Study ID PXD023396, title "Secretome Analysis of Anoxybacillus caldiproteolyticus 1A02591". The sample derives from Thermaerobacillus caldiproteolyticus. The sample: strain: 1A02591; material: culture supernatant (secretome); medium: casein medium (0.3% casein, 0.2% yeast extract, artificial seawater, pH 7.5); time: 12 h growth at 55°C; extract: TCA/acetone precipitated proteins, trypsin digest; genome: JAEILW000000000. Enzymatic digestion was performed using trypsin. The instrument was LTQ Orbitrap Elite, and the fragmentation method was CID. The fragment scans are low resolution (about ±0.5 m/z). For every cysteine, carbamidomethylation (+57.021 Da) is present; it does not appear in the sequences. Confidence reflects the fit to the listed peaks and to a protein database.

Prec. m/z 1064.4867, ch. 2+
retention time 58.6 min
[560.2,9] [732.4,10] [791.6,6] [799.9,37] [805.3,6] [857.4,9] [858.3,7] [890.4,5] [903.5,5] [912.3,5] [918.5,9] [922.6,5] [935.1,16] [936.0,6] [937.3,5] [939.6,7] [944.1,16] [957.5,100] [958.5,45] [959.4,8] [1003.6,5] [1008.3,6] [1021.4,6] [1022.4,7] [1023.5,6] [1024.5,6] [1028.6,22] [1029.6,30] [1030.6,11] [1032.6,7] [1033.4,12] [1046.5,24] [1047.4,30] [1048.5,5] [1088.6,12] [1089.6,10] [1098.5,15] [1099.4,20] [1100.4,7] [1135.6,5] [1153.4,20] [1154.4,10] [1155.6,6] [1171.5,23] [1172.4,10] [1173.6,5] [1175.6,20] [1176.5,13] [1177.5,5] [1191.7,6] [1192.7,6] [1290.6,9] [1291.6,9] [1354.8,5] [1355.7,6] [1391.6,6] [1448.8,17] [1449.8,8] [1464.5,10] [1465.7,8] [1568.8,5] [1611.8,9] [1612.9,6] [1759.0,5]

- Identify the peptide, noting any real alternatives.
    LQQM[+15.9949]YGTDSMPQTAENVAK (0.99)

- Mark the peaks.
  957.5	y9
958.5	y9 iso1
1171.5	b10
1175.6	y11
1448.8	y14
944.1	y17^2+
935.1	y17-H2O^2+
1176.5	y11 iso1
1088.6	y10
732.4	y7
1089.6	y10 iso1
1172.4	b10 iso1
1611.8	y15
1290.6	y12
1291.6	y12 iso1
560.2	y5
1449.8	y14 iso1
939.6	y9-H2O
1022.4	b9-H2O
1391.6	y13
1612.9	y15 iso1
1568.8	b14